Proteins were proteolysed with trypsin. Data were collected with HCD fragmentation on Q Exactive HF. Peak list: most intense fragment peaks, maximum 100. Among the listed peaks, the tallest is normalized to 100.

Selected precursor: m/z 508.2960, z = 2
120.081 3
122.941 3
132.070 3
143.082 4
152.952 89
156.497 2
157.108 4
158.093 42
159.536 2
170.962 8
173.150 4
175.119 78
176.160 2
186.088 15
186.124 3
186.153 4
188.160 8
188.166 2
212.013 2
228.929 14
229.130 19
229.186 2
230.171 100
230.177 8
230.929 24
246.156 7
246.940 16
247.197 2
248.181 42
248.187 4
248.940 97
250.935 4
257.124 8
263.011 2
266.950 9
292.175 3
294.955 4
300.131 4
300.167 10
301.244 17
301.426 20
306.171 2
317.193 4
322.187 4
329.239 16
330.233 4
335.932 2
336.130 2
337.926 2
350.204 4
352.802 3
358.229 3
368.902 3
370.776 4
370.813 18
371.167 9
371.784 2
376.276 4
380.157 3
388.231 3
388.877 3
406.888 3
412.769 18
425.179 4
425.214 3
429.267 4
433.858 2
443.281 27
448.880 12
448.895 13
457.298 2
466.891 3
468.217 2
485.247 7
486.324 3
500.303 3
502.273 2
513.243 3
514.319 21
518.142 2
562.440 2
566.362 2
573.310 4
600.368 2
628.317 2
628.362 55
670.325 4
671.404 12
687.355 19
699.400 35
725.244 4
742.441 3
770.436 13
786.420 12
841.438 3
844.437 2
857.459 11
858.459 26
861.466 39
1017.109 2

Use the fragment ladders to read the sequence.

Since the precursor at m/z 508.2960 has charge 2+, its neutral mass is 1014.577 Da.

We read the y series from the C-terminus, starting from water plus a proton (19.018):
y1 175.119: +156.101 = R
y2 246.156: +71.037 = A
y3 317.193: +71.037 = A
y4 388.231: +71.038 = A
y5 502.273: +114.042 = N
y6 573.310: +71.037 = A
y7 687.355: +114.045 = N
Difference between MH+ and the last y ion: 328.23 = V with the terminal +229.16

Series: b; read from: N-terminus; start: a proton (1.007):
b1 329.239: +328.232 = V with the terminal +229.16
b2 443.281: +114.042 = N
b3 514.319: +71.038 = A
b4 628.362: +114.043 = N
b5 699.400: +71.038 = A
b6 770.436: +71.036 = A
Step from the final b ion to the whole peptide (MH+ - H2O): 227.14 = a gap, perhaps A + R, or L/I + N, or Q + V

Matched to (tmt)-VNANAAAR, 1014.577 Da calc.

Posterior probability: 0.99
Labelled peaks:
y1-H2O: 157.108
y1-NH3: 158.093
y1: 175.119
y2-NH3: 229.130
tag ion: 230.171
y2: 246.156
int(ANA): 257.124
int(NAN): 300.131
y3-NH3: 300.167
a1: 301.244
y3: 317.193
b1: 329.239
int(NANA): 371.167
y4: 388.231
b2: 443.281
y5-NH3: 485.247
a3: 486.324
y5: 502.273
b3: 514.319
y6: 573.310
a4: 600.368
b4: 628.362
y7-NH3: 670.325
a5: 671.404
y7: 687.355
b5: 699.400
a6: 742.441
b6: 770.436